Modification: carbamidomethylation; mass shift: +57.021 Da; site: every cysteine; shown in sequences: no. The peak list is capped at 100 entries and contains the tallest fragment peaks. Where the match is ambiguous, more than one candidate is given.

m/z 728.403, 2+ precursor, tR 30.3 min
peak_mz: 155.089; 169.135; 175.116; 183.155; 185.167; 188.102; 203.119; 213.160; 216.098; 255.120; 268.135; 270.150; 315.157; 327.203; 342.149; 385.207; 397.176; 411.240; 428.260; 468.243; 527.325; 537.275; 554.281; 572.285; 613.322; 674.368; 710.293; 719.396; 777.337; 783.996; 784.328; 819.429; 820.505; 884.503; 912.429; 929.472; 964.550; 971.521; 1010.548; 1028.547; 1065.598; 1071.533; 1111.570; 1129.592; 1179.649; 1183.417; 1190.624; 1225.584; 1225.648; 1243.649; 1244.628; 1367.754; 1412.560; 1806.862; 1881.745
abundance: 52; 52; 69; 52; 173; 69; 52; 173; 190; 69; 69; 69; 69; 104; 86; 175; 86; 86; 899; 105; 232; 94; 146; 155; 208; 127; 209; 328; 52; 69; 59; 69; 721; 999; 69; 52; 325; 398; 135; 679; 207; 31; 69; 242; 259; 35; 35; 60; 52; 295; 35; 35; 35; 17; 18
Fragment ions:
884.503	y8
428.260	y4
820.505	y8-CH4SO
1028.547	b10
971.521	y9
719.396	precursor-H2O++
964.550	b10-CH4SO
1243.649	y12
1179.649	y12-CH4SO
1129.592	y11
527.325	y5
613.322	y12-H2O++
1065.598	y11-CH4SO
216.098	int NT
185.167	a2
213.160	b2
1010.548	b10-H2O
674.368	y6
468.243	b5-NH3
327.203	b3
411.240	y4-NH3
175.116	y1
188.102	int NT-CO
929.472	b9
1225.648	y12-H2O
First choice: VLNTGSPIM[Oxidation]VPVGR (99%)
Chemical formula: C63H110N18O19S
Theoretical neutral mass: 1454.7915 Da
Matched intensity: 77%
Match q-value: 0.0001
Observed mass: 1454.791 Da
Stretches of unproven order: V1-L2, T4-G5, P7-I8, P11-G13

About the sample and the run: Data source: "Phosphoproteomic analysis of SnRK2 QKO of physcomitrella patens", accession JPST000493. Sample conditions: organism: Physcomitrella patens. The digest was prepared with trypsin. Instrument | TripleTOF 5600.